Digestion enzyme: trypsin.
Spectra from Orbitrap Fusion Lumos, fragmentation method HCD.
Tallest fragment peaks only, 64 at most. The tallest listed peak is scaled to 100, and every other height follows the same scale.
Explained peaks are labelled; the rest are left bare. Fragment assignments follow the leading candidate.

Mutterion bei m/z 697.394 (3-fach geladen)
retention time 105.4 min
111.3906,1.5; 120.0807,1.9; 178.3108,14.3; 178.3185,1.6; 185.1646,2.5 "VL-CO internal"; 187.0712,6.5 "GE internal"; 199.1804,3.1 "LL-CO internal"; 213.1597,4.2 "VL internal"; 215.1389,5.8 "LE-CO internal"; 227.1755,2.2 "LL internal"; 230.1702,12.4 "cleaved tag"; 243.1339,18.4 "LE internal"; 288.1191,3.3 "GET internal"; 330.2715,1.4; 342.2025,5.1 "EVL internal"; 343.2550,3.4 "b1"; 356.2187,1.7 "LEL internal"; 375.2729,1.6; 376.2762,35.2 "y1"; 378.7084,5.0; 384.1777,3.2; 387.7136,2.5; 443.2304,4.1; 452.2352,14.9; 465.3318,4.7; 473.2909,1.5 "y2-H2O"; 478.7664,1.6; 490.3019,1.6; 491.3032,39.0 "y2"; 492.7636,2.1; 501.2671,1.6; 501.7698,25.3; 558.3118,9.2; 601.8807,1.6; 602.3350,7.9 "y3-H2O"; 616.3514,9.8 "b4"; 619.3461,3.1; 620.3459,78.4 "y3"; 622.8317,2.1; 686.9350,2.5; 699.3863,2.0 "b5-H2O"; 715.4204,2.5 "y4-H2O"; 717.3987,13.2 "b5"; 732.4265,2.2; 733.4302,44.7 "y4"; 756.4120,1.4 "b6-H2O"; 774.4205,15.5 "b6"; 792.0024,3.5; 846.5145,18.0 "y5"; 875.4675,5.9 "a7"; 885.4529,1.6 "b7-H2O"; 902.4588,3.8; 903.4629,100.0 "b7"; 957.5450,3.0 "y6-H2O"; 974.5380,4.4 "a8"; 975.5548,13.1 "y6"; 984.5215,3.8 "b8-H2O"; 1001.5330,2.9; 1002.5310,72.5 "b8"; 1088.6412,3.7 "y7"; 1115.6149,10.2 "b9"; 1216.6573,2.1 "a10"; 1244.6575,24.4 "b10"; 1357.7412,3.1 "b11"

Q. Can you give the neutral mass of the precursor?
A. Subtract 1.00728 from the m/z and multiply the result by 3: 2089.160 Da.

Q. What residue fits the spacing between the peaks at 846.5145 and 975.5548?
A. The residue mass of glutamate (E) is 129.0426, which matches the gap of 129.0403.

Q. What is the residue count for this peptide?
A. 15 amino acid residues.

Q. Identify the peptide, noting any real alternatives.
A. [TMT6plex]-ISGETGEVLELLEDK[TMT6plex], probability 99%

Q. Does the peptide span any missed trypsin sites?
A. There are none.